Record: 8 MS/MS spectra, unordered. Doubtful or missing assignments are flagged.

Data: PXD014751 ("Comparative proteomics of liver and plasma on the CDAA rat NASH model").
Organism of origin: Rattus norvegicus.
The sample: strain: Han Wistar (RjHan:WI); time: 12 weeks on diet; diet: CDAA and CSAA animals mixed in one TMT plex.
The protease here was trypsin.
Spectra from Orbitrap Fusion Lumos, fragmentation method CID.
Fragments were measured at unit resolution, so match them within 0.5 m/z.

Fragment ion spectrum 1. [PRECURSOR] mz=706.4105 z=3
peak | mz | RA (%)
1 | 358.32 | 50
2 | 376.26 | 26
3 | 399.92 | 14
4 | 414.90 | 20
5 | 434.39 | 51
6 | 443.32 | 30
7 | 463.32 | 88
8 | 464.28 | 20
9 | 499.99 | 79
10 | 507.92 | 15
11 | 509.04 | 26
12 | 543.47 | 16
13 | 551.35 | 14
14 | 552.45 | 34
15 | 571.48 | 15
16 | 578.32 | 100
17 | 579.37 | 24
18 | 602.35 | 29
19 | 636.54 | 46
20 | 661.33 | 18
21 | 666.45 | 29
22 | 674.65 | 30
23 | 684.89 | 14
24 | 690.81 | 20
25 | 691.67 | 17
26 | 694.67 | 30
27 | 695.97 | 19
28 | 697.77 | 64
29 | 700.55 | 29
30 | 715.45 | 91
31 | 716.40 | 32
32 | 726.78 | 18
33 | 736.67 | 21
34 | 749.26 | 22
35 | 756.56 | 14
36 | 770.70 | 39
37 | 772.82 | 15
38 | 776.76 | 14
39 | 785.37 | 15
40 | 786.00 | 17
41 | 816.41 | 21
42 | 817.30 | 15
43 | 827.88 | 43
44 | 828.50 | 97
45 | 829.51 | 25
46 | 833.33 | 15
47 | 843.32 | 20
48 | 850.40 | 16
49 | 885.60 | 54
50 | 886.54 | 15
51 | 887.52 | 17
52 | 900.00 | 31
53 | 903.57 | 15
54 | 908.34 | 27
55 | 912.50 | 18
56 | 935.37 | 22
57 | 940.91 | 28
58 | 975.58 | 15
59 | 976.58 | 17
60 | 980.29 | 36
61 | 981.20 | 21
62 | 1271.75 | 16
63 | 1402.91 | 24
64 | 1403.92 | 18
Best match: [+229.1629]-GTTIITSLSSVLHDSK[+229.1629]
Certainty: 0.99
Peaks accounted for: 376.26 -> y1; 463.32 -> y2; 578.32 -> y3; 828.50 -> y5; 414.90 -> y5^2; 507.92 -> y7^2; 551.35 -> y8^2; 602.35 -> b4; 816.41 -> b6; 903.57 -> b7; 509.04 -> b8^2; 552.45 -> b9^2; 770.70 -> b13^2; 827.88 -> b14^2; 499.99 -> b8-18^2; 543.47 -> b9-18^2; 1271.75 -> b11-18; 636.54 -> b11-18^2; 358.32 -> y1-18 or y4^2; 715.45 -> b5 or y4; 1402.91 -> b12 or y11; 700.55 -> prec-18^3; 464.28 -> y2 iso1; 579.37 -> y3 iso1; 829.51 -> y5 iso1

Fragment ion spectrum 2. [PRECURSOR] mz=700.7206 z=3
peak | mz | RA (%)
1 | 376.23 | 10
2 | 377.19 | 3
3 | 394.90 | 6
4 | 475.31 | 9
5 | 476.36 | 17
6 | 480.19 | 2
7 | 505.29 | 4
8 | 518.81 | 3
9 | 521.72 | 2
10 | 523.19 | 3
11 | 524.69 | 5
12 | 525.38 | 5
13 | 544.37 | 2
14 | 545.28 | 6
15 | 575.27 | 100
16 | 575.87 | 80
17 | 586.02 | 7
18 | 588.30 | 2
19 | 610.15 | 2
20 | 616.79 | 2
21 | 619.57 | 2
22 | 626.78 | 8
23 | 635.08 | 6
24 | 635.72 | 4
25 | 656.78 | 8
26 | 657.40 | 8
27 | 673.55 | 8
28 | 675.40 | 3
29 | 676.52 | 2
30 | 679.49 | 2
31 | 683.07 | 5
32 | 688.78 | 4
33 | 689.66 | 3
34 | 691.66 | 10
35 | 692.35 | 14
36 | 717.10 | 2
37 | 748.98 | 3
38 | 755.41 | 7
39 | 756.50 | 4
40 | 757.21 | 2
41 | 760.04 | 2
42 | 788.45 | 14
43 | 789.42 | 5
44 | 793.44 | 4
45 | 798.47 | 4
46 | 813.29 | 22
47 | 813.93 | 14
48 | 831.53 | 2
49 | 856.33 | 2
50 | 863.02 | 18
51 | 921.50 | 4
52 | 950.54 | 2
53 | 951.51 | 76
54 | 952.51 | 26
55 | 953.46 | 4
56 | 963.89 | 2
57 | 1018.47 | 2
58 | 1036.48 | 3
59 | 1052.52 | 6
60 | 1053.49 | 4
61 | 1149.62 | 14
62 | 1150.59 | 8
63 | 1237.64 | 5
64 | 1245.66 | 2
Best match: [+229.1629]-STSGLLYPPEAPELQIR
Certainty: 0.90
Peaks accounted for: 755.41 -> y6; 1052.52 -> y9; 1149.62 -> y10; 575.27 -> y10^2; 656.78 -> y11^2; 798.47 -> y14^2; 505.29 -> b3; 675.40 -> b5; 788.45 -> b6; 951.51 -> b7; 476.36 -> b7^2; 673.55 -> b11^2; 544.37 -> b4-18; 756.50 -> y6 iso1; 952.51 -> b7 iso1; 1053.49 -> y9 iso1; 1150.59 -> y10 iso1

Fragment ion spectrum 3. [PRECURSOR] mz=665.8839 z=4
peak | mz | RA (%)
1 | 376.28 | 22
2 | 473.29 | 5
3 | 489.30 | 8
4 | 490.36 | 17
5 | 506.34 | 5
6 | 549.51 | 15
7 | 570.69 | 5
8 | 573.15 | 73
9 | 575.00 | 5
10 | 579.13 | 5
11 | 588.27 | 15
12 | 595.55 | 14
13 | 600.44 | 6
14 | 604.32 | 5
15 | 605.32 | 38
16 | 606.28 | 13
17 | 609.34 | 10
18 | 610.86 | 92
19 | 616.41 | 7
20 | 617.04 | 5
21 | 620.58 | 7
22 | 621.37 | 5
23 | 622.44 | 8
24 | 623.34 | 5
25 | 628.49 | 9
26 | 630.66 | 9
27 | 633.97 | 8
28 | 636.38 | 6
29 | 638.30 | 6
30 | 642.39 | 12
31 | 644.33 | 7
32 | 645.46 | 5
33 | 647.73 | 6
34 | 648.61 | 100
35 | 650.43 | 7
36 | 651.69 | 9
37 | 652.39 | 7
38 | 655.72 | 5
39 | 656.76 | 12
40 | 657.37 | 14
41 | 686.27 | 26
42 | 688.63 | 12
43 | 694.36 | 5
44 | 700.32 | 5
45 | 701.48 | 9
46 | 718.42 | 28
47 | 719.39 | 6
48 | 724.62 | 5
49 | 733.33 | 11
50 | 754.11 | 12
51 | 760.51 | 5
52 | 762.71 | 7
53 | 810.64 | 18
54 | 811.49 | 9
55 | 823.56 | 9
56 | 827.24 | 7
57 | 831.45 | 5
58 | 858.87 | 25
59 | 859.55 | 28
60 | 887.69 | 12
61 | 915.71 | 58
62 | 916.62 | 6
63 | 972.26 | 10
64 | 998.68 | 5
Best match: [+229.1629]-K[+229.1629]IEDLGAAMEEALILDNK[+229.1629]
Certainty: 0.95
Peaks accounted for: 376.28 -> y1; 490.36 -> y2; 605.32 -> y3; 718.42 -> y4; 831.45 -> y5; 573.15 -> y8^2; 823.56 -> b11^2; 915.71 -> b13^2; 588.27 -> y3-17; 701.48 -> y4-17; 858.87 -> y14^2 or b12^2; 972.26 -> b14^2 or y16-18^2; 606.28 -> y3 iso1; 719.39 -> y4 iso1

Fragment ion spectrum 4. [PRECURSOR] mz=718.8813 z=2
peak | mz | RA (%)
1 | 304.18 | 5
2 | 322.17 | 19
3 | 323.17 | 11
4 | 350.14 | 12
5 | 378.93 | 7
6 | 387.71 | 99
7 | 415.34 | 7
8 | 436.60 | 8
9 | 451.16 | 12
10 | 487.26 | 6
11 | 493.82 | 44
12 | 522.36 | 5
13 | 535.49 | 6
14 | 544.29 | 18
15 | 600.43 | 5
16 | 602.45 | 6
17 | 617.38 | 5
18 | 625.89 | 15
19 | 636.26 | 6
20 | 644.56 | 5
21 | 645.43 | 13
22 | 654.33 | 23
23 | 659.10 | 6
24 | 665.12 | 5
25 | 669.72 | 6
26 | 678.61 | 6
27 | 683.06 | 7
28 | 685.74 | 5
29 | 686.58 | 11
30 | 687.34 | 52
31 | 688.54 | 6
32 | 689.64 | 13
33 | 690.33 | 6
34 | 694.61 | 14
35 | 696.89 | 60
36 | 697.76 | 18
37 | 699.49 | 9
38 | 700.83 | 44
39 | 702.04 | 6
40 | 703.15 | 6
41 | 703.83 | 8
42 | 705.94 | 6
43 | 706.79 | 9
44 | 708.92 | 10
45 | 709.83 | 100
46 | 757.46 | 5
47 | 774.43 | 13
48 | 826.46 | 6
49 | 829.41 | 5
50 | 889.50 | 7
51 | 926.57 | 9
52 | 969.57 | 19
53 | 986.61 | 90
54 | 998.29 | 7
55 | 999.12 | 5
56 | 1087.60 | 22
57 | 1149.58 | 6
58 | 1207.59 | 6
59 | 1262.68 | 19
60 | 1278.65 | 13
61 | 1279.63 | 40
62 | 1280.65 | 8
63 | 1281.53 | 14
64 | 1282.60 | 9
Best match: [+42.0106]-SGYTPDEK[+229.1629]LR
Certainty: 0.99
Peaks accounted for: 645.43 -> y3; 774.43 -> y4; 889.50 -> y5; 986.61 -> y6; 493.82 -> y6^2; 1087.60 -> y7; 544.29 -> y7^2; 625.89 -> y8^2; 654.33 -> y9^2; 350.14 -> b3; 451.16 -> b4; 1149.58 -> b8; 1262.68 -> b9; 757.46 -> y4-17; 969.57 -> y6-17; 322.17 -> a3; 709.83 -> prec-18^2

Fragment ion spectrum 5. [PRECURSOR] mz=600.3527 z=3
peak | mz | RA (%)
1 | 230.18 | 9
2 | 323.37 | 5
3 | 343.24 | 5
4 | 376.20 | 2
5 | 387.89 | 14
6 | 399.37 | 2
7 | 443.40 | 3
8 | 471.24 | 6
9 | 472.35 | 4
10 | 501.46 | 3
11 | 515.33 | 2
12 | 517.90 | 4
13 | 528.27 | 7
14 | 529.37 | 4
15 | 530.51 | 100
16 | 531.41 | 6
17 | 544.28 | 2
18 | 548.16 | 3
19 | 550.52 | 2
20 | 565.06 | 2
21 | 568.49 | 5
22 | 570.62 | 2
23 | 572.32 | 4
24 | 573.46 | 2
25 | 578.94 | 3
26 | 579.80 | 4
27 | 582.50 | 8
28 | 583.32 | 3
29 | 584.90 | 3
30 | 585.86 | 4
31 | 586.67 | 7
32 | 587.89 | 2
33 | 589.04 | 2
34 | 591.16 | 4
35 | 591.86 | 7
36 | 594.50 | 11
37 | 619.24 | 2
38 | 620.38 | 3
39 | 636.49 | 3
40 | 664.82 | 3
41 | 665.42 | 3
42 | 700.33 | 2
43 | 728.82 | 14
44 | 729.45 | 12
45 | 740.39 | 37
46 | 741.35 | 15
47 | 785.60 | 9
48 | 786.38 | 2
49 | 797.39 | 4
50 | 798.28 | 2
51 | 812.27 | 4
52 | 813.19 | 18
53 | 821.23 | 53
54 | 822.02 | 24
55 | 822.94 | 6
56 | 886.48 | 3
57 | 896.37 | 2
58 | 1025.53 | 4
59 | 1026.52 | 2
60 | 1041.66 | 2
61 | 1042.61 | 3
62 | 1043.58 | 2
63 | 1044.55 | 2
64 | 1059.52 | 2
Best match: [+229.1629]-LGAGPDGVEEIK[+229.1629]R
Certainty: 0.98
Peaks accounted for: 387.89 -> y4^2; 1059.52 -> y7; 530.51 -> y7^2; 636.49 -> y9^2; 664.82 -> y10^2; 728.82 -> y12^2; 343.24 -> b1; 471.24 -> b3; 528.27 -> b4; 740.39 -> b6; 797.39 -> b7; 896.37 -> b8; 1025.53 -> b9; 813.19 -> b12^2; 515.33 -> y2-17; 594.50 -> prec-18^3; 741.35 -> b6 iso1; 1026.52 -> b9 iso1

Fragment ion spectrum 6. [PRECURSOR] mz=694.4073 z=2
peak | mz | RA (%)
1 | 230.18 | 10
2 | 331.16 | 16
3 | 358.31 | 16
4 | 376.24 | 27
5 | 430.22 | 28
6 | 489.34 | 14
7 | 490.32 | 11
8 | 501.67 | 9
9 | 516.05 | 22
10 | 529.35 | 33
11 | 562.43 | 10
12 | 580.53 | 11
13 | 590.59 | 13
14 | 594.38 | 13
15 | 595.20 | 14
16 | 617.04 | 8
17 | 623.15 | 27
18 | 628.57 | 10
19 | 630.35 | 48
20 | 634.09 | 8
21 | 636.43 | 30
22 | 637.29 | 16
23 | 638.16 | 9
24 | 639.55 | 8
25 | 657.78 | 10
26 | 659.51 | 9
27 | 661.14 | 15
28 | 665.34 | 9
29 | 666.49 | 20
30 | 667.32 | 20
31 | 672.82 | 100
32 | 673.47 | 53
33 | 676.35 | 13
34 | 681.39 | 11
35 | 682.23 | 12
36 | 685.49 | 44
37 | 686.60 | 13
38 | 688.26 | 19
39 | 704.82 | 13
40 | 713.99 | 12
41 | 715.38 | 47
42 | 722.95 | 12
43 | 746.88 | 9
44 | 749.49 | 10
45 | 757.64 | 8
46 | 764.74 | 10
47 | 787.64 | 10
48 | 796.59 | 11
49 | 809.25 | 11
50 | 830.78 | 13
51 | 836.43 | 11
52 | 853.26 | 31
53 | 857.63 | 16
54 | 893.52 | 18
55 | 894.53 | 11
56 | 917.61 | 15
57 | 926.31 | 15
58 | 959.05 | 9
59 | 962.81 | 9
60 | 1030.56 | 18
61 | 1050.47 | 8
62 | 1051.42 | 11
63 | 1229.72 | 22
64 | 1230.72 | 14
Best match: [+229.1629]-QLSDAISIVGR
Certainty: 0.65
Peaks accounted for: 331.16 -> y3; 715.38 -> y7; 917.61 -> y9; 1030.56 -> y10; 516.05 -> y10^2; 358.31 -> b1; 673.47 -> b4; 857.63 -> b6; 685.49 -> prec-18^2

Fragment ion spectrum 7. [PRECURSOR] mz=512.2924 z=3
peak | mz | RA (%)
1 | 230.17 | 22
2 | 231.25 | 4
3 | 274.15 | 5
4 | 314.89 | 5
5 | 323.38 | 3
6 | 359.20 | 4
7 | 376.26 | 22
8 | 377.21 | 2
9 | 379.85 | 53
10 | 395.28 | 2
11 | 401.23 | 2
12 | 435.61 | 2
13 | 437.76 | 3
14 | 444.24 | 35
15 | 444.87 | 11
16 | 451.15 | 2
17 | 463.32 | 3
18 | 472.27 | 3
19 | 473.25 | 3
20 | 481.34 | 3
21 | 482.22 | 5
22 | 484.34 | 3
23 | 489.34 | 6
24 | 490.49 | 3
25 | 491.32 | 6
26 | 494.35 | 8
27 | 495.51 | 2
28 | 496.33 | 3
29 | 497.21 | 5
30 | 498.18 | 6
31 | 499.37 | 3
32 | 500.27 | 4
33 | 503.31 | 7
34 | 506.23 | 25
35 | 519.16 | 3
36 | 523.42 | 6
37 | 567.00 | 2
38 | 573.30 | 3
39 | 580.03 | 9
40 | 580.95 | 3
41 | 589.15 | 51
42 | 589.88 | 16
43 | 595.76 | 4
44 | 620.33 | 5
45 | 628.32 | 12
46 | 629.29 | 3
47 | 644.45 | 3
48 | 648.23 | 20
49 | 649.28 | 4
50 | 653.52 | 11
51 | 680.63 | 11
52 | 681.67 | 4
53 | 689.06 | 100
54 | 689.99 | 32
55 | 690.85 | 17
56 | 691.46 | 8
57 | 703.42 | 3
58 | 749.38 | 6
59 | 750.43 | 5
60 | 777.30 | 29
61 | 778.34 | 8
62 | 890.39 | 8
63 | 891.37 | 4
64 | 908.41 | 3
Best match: [+229.1629]-EC[+57.0215]EEIIRK[+229.1629]
Certainty: 0.85
Peaks accounted for: 376.26 -> y1; 379.85 -> y4^2; 444.24 -> y5^2; 589.15 -> y7^2; 519.16 -> b2; 648.23 -> b3; 777.30 -> b4; 890.39 -> b5; 628.32 -> y3-17; 491.32 -> a2; 620.33 -> a3; 580.03 -> y7-18^2 or b7^2; 506.23 -> prec-18^3; 377.21 -> y1 iso1; 629.29 -> y3-17 iso1; 649.28 -> b3 iso1; 778.34 -> b4 iso1; 891.37 -> b5 iso1

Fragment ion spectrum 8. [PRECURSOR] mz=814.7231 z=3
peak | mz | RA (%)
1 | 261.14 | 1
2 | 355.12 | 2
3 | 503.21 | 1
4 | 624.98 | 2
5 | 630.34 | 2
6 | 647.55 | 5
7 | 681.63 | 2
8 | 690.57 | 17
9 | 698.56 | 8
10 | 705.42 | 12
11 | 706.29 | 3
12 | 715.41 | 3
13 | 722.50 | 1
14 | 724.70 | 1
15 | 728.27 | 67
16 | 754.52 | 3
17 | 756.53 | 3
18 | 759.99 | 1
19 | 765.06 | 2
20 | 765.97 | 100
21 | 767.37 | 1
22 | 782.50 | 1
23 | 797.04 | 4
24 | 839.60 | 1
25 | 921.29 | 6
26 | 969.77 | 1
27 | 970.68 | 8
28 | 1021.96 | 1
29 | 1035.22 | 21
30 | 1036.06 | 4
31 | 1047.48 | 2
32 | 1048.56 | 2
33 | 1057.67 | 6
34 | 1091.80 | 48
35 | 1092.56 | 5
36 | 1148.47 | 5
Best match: [+229.1629]-GYGPDGHFGMFPANYVELIE
Certainty: 0.90
Peaks accounted for: 624.98 -> b10^2; 698.56 -> b11^2; 921.29 -> b15^2; 970.68 -> b16^2; 1035.22 -> b17^2; 1091.80 -> b18^2; 1148.47 -> b19^2; 756.53 -> y13-18^2